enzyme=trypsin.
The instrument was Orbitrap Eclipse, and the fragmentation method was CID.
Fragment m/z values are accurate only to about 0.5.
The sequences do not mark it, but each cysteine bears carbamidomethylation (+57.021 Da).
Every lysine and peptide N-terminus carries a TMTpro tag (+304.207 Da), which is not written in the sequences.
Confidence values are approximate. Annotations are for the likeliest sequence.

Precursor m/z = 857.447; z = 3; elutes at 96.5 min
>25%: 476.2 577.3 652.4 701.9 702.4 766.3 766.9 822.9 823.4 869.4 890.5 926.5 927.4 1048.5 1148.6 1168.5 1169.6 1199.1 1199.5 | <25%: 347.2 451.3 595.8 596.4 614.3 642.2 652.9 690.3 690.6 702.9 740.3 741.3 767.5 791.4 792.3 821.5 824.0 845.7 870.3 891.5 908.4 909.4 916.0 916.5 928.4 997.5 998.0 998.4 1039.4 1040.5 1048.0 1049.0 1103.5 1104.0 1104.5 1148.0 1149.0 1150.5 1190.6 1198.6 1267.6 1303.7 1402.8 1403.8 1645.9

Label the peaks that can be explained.
y3 347.2; y4 476.2; y6 740.3; y7 869.4; y8 926.5; y9 1039.4; y10 1168.5; y11 1267.6; b5 791.4; b9 1190.6; b10 1303.7; b10++ 652.4; b11 1402.8; b11++ 701.9; b12++ 766.9; b13++ 823.4; b15++ 916.5; b17++ 1048.5; b19++ 1148.6; b20++ 1199.1; y8-H2O 908.4; y10-H2O 1150.5; b18-H2O++ 1103.5; y5 or b3 577.3; b6 or y16++ 890.5; y18++ or b16++ 997.5; y7 isotope 870.3; y8 isotope 927.4; y9 isotope 1040.5; b11 isotope 1403.8

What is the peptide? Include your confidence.
SNALTVGQDLVELGEYTEATR (prob. 0.99)

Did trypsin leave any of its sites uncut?
No missed cleavages.